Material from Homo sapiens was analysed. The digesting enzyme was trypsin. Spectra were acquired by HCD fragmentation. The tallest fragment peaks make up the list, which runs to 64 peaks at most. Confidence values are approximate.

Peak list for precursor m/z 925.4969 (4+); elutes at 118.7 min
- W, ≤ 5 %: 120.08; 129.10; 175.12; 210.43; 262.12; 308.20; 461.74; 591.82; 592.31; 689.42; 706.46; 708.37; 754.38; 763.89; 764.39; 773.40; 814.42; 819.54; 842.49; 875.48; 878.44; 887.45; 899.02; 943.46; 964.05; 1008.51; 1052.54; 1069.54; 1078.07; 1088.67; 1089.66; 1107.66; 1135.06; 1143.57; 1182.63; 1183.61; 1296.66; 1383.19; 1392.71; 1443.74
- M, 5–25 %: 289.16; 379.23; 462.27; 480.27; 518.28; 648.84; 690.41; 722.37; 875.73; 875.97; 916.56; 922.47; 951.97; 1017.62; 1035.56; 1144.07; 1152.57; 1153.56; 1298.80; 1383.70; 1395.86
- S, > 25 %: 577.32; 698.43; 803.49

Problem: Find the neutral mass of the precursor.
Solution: 3697.958 Da = 4 × (m/z − 1.00728).

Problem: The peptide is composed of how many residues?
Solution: Peptide length = 34 residues.

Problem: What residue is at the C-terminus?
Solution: Arginine (R)

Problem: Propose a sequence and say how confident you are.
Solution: LPNGRDTPALFNFTTQELSSNPPLATILIPPHAR
Reliability: secure

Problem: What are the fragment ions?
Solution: 120.08 [immonium F], 175.12 [y1], 262.12 [int(FN)], 289.16 [y5^2+], 308.20 [int(PPL)], 379.23 [int(PPLA)], 461.74 [b9^2+], 480.27 [y4], 518.28 [b10^2+], 577.32 [y5], 591.82 [b11^2+], 648.84 [b12^2+], 689.42 [y13-18^2+], 690.41 [y6], 698.43 [y13^2+], 722.37 [b13^2+], 754.38 [b7], 763.89 [b14-18^2+], 764.39 [b14-17^2+], 803.49 [y7], 814.42 [b15-18^2+], 842.49 [y16^2+], 878.44 [b16-18^2+], 887.45 [b16^2+], 899.02 [y17^2+], 916.56 [y8], 922.47 [b9], 943.46 [b17-17^2+], 951.97 [b17^2+], 1008.51 [b18^2+], 1017.62 [y9], 1035.56 [b10], 1088.67 [y10], 1143.57 [b21-18^2+], 1144.07 [b21-17^2+], 1152.57 [b21^2+], 1182.63 [b11], 1296.66 [b12], 1298.80 [y12], 1383.19 [b26-18^2+], 1383.70 [b26-17^2+], 1395.86 [y13], 1443.74 [b13]

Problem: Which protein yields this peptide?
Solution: Glycogen synthase kinase-3 beta (GSK3B, P49841), residues 350 to 383.

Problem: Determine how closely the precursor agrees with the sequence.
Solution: Calculation gives m/z 925.4968, hence an error of +0.1 ppm.